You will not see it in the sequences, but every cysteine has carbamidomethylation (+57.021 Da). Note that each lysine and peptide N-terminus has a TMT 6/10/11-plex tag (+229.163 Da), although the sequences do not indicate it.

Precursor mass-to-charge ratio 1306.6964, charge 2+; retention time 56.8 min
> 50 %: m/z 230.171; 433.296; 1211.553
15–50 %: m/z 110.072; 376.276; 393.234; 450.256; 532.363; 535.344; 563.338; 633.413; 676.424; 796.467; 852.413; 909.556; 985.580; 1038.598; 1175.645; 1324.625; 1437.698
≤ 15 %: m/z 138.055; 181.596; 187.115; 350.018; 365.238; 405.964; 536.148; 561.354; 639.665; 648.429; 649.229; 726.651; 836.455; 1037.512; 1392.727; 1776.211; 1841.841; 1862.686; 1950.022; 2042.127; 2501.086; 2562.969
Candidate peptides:
#1 YGIICMEDLIHEIYTVGK (confidence 0.99)
Modified residues: only the fixed ones
Formula: C113[13C]8H192N24[15N]2O33S2
Mass error: -0.5 ppm
Matched intensity: 77%
Bond coverage: 15 of 17
Precursor neutral mass: 2611.378 Da
Stretches of unproven order: M6-D8
Peak annotations:
230.171 cleaved tag
1211.553 b8
433.296 y2
563.338 b3
376.276 y1
1175.645 y8
1324.625 b9
852.413 b12++
676.424 b4
535.344 a3
796.467 y5
450.256 b2
393.234 b1
110.072 immonium H
909.556 y6
633.413 y4
1038.598 y7
532.363 y3
836.455 b5
365.238 a1
648.429 a4
536.148 int. CMED

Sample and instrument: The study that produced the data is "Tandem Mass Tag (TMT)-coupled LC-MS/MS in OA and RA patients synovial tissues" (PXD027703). The analysed material came from Homo sapiens. Sample details: run type: fraction series; material: synovial tissue; mixed groups: rheumatoid arthritis pools and osteoarthritis pools; extract: high pH reversed-phase peptide fraction. Peptides were generated by digestion with trypsin. Spectra from Q Exactive, fragmentation method HCD.